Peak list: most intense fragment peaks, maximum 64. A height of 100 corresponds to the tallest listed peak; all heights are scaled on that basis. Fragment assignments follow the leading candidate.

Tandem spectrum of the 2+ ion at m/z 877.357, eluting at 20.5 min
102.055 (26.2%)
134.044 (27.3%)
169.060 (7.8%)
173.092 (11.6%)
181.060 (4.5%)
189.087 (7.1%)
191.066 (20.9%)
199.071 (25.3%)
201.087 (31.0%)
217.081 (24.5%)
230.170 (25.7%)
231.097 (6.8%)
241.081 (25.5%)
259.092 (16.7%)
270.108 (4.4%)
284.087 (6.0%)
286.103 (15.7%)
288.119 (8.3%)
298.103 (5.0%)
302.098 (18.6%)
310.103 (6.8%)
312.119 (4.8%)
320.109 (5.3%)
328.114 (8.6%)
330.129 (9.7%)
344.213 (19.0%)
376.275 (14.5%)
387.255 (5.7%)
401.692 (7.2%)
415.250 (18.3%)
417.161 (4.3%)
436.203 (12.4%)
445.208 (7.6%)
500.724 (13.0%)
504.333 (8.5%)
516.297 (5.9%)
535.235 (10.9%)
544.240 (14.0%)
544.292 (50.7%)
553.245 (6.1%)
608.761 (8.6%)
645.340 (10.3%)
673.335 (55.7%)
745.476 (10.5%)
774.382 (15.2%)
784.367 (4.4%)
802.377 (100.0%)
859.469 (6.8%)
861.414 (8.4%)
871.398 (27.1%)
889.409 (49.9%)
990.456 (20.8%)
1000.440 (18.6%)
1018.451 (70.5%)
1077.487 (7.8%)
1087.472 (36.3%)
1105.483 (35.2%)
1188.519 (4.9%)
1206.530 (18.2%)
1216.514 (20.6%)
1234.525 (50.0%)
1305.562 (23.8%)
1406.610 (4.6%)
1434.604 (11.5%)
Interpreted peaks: 134.044 = y1; 191.066 = y2; 320.109 = y3; 344.213 = b1; 415.250 = b2; 544.292 = b3; 673.335 = b4; 802.377 = b5; 889.409 = b6; 1018.451 = b7; 1105.483 = b8; 1234.525 = b9; 1305.562 = b10; 1434.604 = b11; 302.098 = y3-H2O; 784.367 = b5-H2O; 871.398 = b6-H2O; 1000.440 = b7-H2O; 1087.472 = b8-H2O; 1216.514 = b9-H2O; 387.255 = a2; 516.297 = a3; 645.340 = a4; 774.382 = a5; 861.414 = a6; 990.456 = a7; 1077.487 = a8; 1206.530 = a9; 1406.610 = a11; 173.092 = int(AE-CO); 189.087 = int(ES-CO); 199.071 = int(ES-H2O); 201.087 = int(AE); 217.081 = int(ES); 231.097 = int(EE-CO); 241.081 = int(EE-H2O); 259.092 = int(EE); 270.108 = int(SEA-H2O); 288.119 = int(SEA); 312.119 = int(AEE-H2O); 330.129 = int(AEE); 417.161 = int(ESEA); 102.055 = E immonium; 230.170 = tag ion
Possible sequences:
#1 (tmt)-NAEEESESEAEEGD	0.99
Modifications: a TMT 6/10/11-plex tag on the N-terminus; Formula: C65[13C]4H105N16[15N]O36; Calculated monoisotopic mass: 1752.7013 Da; Explained intensity: 85%; Cleavages seen: 13 of 13; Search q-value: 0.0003; Source protein: eIF5-mimic protein 2 (Bzw1, Q9CQC6); Organism: Mus musculus; Measured neutral mass: 1752.699 Da; Stretches of unproven order: none

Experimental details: Sample organism: Mus musculus. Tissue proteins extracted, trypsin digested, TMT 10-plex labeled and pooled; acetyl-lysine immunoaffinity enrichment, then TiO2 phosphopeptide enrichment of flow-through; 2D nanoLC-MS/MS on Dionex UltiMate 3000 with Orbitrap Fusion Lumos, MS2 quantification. Conditions of this sample: strain: C57BL/6J; material: quadriceps muscle; extract: TiO2 phosphopeptide enrichment (acetyl-lysine flow-through); sex: female; mixed groups: young, aged, aged + Corylin, pooled reference. The protease used was trypsin. The instrument was Orbitrap Fusion Lumos.